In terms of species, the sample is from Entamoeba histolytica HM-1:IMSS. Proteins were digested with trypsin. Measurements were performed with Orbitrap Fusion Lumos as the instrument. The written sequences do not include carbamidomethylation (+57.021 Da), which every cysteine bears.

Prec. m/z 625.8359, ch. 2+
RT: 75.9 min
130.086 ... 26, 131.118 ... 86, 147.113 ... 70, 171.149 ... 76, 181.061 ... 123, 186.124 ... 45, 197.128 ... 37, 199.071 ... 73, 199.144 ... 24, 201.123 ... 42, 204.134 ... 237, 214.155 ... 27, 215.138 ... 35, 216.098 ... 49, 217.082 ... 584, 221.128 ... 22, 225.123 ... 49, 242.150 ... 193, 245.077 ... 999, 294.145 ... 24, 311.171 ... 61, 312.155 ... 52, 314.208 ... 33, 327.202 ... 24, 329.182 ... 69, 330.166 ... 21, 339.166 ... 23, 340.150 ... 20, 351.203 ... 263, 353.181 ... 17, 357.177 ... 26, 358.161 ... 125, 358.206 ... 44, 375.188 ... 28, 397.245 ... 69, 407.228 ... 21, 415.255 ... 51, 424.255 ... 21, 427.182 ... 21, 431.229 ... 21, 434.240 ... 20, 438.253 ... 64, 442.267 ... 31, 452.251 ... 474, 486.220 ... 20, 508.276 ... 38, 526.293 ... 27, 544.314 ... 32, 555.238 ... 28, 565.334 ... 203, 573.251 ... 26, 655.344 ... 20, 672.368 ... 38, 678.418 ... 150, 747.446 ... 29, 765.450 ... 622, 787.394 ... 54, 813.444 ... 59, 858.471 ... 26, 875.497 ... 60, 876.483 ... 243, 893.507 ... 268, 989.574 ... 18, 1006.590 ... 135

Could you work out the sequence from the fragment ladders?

The precursor's neutral mass is 1249.657 Da, given m/z 625.8359 and charge 2+.

Starting from water plus a proton (19.018), the y series reads from the C-terminus:
y1 147.113: +128.095 = K
y2 204.134: +57.021 = G
y3 351.203: +147.069 = F
y4 452.251: +101.048 = T
y5 565.334: +113.083 = L/I
y6 678.418: +113.084 = L/I
y7 765.450: +87.032 = S
y8 893.507: +128.057 = Q
y9 1006.590: +113.083 = L/I
What is left from the last y ion to MH+: 244.07 = a gap that could be D + E, or M(+15.99) + P

b series, N-terminal end first, starting from the mass of a proton (1.007):
b2 245.077: +244.070 = a gap that could be D + E, or M(+15.99) + P
b3 358.161: +113.084 = L/I
b4 486.220: +128.059 = Q
b5 573.251: +87.031 = S

That gives [244.070]LQSLLTFGK; these steps do not settle the rest. L = Leu or Ile.

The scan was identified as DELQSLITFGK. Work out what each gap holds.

DE accounts for the 244.070 gap (calc. 244.070).
Its calculated mass is 1249.655 Da, and the precursor gives 1249.657.

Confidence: 99%
Labelled peaks: y1-NH3 = 130.086, y1 = 147.113, y2-H2O = 186.124, IT-H2O internal = 197.128, SL internal = 201.123, y2 = 204.134, LQ-CO internal = 214.155, IT internal = 215.138, QS internal = 216.098, a2 = 217.082, LQ internal = 242.150, b2 = 245.077, LQS-H2O internal = 311.171, SLI internal = 314.208, LQS internal = 329.182, a3 = 330.166, b3-H2O = 340.150, y3 = 351.203, b3 = 358.161, SLIT internal = 415.255, y4-H2O = 434.240, y8-H2O^2+ = 438.253, LQSL internal = 442.267, y4 = 452.251, b4 = 486.220, b5-H2O = 555.238, y5 = 565.334, b5 = 573.251, y6 = 678.418, y7-H2O = 747.446, y7 = 765.450, y8-H2O = 875.497, y8-NH3 = 876.483, y8 = 893.507, y9-NH3 = 989.574, y9 = 1006.590